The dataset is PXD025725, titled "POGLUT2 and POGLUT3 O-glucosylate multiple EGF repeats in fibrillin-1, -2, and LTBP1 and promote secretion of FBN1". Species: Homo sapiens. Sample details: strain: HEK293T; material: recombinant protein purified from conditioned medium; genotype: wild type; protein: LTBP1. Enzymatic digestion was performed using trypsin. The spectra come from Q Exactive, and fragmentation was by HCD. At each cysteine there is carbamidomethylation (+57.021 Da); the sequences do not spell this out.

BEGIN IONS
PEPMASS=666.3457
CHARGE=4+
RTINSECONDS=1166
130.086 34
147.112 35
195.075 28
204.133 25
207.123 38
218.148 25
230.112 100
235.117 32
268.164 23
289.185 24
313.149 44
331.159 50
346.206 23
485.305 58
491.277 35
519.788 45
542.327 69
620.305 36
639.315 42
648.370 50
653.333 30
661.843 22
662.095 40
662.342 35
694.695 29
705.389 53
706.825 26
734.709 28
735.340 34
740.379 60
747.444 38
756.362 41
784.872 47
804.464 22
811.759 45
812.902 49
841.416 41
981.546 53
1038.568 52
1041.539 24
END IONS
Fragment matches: nothing assigned
Plausible peptides: unidentified
Observed mass: 2661.354 Da